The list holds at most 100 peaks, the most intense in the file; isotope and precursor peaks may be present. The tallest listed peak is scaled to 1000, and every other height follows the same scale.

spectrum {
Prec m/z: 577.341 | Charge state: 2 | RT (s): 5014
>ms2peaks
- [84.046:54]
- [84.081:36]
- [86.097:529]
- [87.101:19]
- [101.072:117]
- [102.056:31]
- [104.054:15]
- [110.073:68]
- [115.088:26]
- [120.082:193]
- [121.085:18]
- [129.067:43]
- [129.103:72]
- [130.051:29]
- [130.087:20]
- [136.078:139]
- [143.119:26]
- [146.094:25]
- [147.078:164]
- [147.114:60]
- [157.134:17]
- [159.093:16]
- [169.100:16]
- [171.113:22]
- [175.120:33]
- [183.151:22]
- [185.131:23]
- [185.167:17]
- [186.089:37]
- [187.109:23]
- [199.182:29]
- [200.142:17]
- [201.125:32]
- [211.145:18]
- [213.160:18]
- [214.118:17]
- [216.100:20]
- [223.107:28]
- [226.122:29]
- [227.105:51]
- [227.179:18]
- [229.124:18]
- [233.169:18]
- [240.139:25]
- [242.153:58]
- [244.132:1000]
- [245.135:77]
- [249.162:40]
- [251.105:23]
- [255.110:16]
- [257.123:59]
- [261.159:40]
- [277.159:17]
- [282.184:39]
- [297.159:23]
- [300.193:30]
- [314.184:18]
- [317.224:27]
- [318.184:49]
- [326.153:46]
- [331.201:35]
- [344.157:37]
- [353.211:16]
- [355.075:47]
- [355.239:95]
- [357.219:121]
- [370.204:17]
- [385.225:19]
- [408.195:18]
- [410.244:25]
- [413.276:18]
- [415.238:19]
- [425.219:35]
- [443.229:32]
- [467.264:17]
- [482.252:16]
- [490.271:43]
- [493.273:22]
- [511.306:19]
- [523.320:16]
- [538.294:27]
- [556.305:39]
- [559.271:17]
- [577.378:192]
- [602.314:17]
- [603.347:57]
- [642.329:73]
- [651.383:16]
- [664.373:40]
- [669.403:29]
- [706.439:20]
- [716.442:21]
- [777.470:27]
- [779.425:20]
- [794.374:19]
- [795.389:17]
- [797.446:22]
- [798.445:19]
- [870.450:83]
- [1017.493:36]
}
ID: AGQSVLLQLPQ, 99%
Theoretical neutral mass: 1152.6503 Da; Matched intensity: 58%; Bonds covered: 9 of 10; From protein: Prohibitin 1 (PHB1, P35232); Species: Homo sapiens; Observed mass: 1152.667 Da; Peptide ends: one end was not made by the enzyme
Ion assignments: Imm-Q-NH3 = 84.05; Imm-L/I = 86.10; Imm-L/I+i = 87.10; a2 = 101.07; b2 = 129.07; y1-NH3 = 130.05; y1 = 147.08; int(SV-H2O) = 169.10; int(LP-CO) = 183.15; int(VL-CO) = 185.17; int(GQ) = 186.09; int(SV) = 187.11; int(LL-CO) = 199.18; int(LP) = 211.15; int(VL) = 213.16; int(QS) = 216.10; y2-H2O = 226.12; y2-NH3 = 227.11; int(LL) = 227.18; int(LQ) = 242.15; y2 = 244.13; y2+i = 245.14; b3 = 257.12; int(SVL-H2O) = 282.18; int(SVL) = 300.19; b4-H2O = 326.15; b4 = 344.16; int(LLQ) = 355.24; y3 = 357.22; b5-H2O = 425.22; b5 = 443.23; y4-H2O = 467.26; b6-H2O = 538.29; b6 = 556.31; b7-H2O = 651.38; b7 = 669.40; b8 = 797.45; b8+i = 798.45

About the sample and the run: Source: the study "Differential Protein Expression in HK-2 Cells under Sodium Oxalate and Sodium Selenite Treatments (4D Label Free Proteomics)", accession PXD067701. The material is from Homo sapiens. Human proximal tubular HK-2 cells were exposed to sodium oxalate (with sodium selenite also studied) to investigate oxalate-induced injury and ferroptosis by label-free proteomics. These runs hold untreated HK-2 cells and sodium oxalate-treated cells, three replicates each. Protease used: trypsin. Data were collected with HCD fragmentation on Q Exactive.